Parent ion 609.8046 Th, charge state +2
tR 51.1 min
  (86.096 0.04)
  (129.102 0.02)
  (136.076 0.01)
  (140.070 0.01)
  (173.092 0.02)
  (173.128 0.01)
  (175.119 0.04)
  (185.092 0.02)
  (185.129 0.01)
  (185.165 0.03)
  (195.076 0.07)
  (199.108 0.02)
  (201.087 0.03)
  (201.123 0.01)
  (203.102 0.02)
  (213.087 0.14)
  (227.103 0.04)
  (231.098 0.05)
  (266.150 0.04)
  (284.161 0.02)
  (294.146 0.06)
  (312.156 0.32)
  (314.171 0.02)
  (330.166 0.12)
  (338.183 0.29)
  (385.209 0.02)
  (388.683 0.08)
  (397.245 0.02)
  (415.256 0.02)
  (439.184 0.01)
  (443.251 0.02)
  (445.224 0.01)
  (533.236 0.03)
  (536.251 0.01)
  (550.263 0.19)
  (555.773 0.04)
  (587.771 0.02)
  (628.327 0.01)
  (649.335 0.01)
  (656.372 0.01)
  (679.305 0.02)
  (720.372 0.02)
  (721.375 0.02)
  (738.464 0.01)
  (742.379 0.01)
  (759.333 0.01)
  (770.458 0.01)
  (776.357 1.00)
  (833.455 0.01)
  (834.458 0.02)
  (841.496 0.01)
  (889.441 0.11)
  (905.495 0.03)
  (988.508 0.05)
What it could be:
1. ETVIPEPDYR (secure)
Mods: none
Chemical formula: C54H83N13O19
Precursor mass error: +1.5 ppm
Share of listed intensity explained: 81%
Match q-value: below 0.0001
Measured neutral mass: 1217.595 Da
Residues whose order the peaks leave open: E1-T2, P7-D8
Interpreted peaks:
  (86.096 0.04) "imm. L/I"
  (129.102 0.02) "unknown"
  (136.076 0.01) "imm. Y"
  (140.070 0.01) "unknown"
  (173.092 0.02) "unknown"
  (173.128 0.01) "internal TV-CO"
  (175.119 0.04) "y1"
  (185.092 0.02) "unknown"
  (185.129 0.01) "unknown"
  (185.165 0.03) "unknown"
  (195.076 0.07) "unknown"
  (199.108 0.02) "internal PE-CO"
  (201.087 0.03) "unknown"
  (201.123 0.01) "internal TV"
  (203.102 0.02) "a2"
  (213.087 0.14) "b2-H2O"
  (227.103 0.04) "internal PE"
  (231.098 0.05) "b2"
  (266.150 0.04) "unknown"
  (284.161 0.02) "unknown"
  (294.146 0.06) "unknown"
  (312.156 0.32) "b3-H2O"
  (314.171 0.02) "unknown"
  (330.166 0.12) "b3"
  (338.183 0.29) "y2"
  (385.209 0.02) "unknown"
  (388.683 0.08) "y6++"
  (397.245 0.02) "unknown"
  (415.256 0.02) "a4"
  (439.184 0.01) "internal PEPD"
  (443.251 0.02) "b4"
  (445.224 0.01) "y7++"
  (533.236 0.03) "y4-NH3"
  (536.251 0.01) "unknown"
  (550.263 0.19) "y4"
  (555.773 0.04) "unknown"
  (587.771 0.02) "unknown"
  (628.327 0.01) "unknown"
  (649.335 0.01) "unknown"
  (656.372 0.01) "unknown"
  (679.305 0.02) "y5"
  (720.372 0.02) "unknown"
  (721.375 0.02) "unknown"
  (738.464 0.01) "unknown"
  (742.379 0.01) "unknown"
  (759.333 0.01) "y6-NH3"
  (770.458 0.01) "unknown"
  (776.357 1.00) "y6"
  (833.455 0.01) "unknown"
  (834.458 0.02) "unknown"
  (841.496 0.01) "unknown"
  (889.441 0.11) "y7"
  (905.495 0.03) "unknown"
  (988.508 0.05) "y8"
Looks chimeric with: AEIALALNQM[+15.9949]K, 2+, precursor 609.33. Ions: 201.087 b2, 314.171 b3, 385.209 b4, 536.251 y4, 649.335 y5, 720.372 y6, 833.455 y7

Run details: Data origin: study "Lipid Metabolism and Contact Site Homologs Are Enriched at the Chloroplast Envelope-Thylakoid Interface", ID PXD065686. This sample is of Lathyrus oleraceus origin. Experimental condition: material: chloroplast membrane fraction; extract: sucrose gradient membrane fraction, in-gel tryptic digest. Digestion of the proteins employed trypsin. Instrument | Orbitrap Eclipse.